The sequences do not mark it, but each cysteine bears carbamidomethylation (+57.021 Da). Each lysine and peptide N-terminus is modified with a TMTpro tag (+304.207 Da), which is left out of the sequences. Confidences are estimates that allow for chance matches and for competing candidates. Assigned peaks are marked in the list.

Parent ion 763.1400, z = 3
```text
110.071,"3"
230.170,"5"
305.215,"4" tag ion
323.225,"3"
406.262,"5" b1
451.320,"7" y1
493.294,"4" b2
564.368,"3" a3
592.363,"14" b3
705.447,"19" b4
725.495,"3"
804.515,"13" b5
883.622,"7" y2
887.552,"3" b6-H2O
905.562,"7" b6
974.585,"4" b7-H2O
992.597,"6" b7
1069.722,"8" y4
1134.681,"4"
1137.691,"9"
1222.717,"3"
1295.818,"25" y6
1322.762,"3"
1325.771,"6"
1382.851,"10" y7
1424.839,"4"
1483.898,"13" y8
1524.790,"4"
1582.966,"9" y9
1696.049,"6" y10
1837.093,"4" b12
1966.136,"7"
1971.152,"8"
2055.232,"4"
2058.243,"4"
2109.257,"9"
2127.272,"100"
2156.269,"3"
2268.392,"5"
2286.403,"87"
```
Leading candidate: TSVIVTSPESVKK
Confidence: 99%
Theoretical neutral mass: 2286.3980 Da
Precursor error: +0.1 ppm
Intensity explained: 39%
Protein match: Cytochrome P450, family 46, subfamily a, polypeptide 1 (Cyp46a1, A0ABK0LFA2)
Position in protein: 83-95
Protein's organism: Rattus norvegicus
Order not shown by the fragments: P8-E9, S10-V11

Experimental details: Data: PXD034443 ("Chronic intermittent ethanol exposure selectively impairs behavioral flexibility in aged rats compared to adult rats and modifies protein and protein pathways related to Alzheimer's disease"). Organism(s): Rattus norvegicus. Experimental condition: material: hippocampus; time: aged (70 weeks old at start); tmt mix: ethanol gavage and water gavage rats; fraction: 12. The enzyme used for digestion was trypsin. What were the spectra measured on? Q Exactive HF.